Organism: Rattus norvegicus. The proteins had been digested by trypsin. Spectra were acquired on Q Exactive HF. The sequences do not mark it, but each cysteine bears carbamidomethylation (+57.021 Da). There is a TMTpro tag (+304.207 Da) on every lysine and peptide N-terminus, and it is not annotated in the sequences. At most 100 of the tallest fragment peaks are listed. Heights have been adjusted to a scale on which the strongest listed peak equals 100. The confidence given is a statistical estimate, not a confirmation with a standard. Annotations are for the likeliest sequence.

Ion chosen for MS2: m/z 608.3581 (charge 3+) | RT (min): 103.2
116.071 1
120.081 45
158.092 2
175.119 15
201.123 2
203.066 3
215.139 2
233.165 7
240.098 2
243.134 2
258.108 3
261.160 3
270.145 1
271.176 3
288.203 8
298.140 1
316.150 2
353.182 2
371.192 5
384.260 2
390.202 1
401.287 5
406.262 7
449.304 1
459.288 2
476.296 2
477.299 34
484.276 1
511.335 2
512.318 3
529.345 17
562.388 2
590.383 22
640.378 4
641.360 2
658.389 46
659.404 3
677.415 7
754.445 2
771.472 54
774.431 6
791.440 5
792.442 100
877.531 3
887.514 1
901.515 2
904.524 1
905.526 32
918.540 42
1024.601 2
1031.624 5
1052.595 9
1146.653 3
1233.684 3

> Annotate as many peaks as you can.
175.119: y1; 288.203: y2; 401.287: y3; 529.345: y4; 658.389: y5; 771.472: y6; 918.540: y7; 1031.624: y8; 1146.653: y9; 1233.684: y10; 406.262: b1; 477.299: b2; 590.383: b3; 677.415: b4; 792.442: b5; 905.526: b6; 1052.595: b7; 158.092: y1-NH3; 271.176: y2-NH3; 384.260: y3-NH3; 511.335: y4-H2O; 512.318: y4-NH3; 640.378: y5-H2O; 641.360: y5-NH3; 754.445: y6-NH3; 901.515: y7-NH3; 459.288: b2-H2O; 659.404: b4-H2O; 774.431: b5-H2O; 887.514: b6-H2O; 449.304: a2; 562.388: a3; 877.531: a6; 1024.601: a7; 201.123: internal LS; 203.066: internal SD; 215.139: internal LE-CO; 233.165: internal LF-CO; 240.098: internal EQ-H2O; 243.134: internal LE; 258.108: internal EQ; 261.160: internal LF; 298.140: internal LSD-H2O; 316.150: internal LSD; 353.182: internal LEQ-H2O; 371.192: internal LEQ; 390.202: internal FLE; 484.276: internal LEQL; 120.081: imm F

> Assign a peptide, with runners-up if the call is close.
1. TALSDLFLEQLLR (confidence 99%)

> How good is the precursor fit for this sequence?
Expected m/z 608.3581; deviation 0.0 ppm.

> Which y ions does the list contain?
y1, y2, y3, y4, y5, y6, y7, y8, y9 and y10.